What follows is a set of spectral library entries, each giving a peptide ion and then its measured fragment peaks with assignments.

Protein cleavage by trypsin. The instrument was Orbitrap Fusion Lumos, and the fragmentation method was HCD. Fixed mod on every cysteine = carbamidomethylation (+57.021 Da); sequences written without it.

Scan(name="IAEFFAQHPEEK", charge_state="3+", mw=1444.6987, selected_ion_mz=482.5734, Mz=[543.3161,250.1197,690.3848,687.3699,136.0763,120.0813,249.1608,344.1888,129.1028,502.2531,157.1341,147.1134,185.1292,838.4084,276.1567,467.2241,200.1401,278.1149,425.1841,719.3863,724.3727,249.1245,566.7770,985.4765,201.0877,233.0930,837.4567,397.2099,863.4324,130.0868,215.1399,666.8173,639.3124,173.0927,258.1459,493.2430,277.1563,732.3806,414.8881,375.2255,267.1503,363.1356,621.8282,331.6861,622.2951,348.1570,631.2998,143.1185,321.1249,177.1030,475.2890,474.7670,590.3171,283.1454,272.1617,277.1195,446.2632,767.3716,146.0607,197.1292,621.3014,268.1668,565.3118,175.1196], int=[999,976,804,748,720,646,618,462,422,321,289,238,192,190,185,182,182,179,172,163,161,148,145,141,140,140,131,131,129,128,127,124,118,116,114,113,113,108,100,100,98,95,92,85,84,84,83,80,80,77,75,74,72,71,70,70,70,67,67,63,63,63,62,62], assignment=["","","","","","imm F","","","y_1-H2O+","y_4+","a_2+","y_1+","b_2+","y_7+","y_2+","","","","","","","","y_9++","y_8+","","","","","","y_1-NH3+","","y_11++","y_5+","","y_2-H2O+","y_8++","","","","","","","","","","internal AEF","y_10++","","","","","","","","","","","y_6+","","","y_5-H2O+","","",""])
Confidence in the match: 99%